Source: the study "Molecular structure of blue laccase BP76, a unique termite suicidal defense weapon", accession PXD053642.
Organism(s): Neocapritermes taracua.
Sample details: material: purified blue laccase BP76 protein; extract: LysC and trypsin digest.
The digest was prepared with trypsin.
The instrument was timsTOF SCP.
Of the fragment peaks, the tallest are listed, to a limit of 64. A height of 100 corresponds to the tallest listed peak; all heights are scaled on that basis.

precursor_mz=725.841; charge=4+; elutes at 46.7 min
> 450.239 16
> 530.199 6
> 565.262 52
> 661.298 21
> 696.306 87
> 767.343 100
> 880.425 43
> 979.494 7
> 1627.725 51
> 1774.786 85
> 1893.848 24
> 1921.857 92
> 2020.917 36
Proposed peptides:
1) ASDLHHPFHLHGYDFFVIAMDQFR, probability 90%
Modified residues: none; Chemical formula: C136H186N36O34S; Theoretical neutral mass: 2899.3653 Da; Cleavages seen: 9 of 23; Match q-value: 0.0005; Source protein: Laccase BP76 (A0A0S3AND7); Specificity: one end was not made by the enzyme; Order taken from the database: A1-H6, P7-D14, Q22-R24
Fragment ions:
- y3+, 450.239
- y4+, 565.262
- y5+, 696.306
- y6+, 767.343
- y7+, 880.425
- y8+, 979.494
- b6+, 661.298
- b14+, 1627.725
- b15+, 1774.786
- b16+, 1921.857
- b17+, 2020.917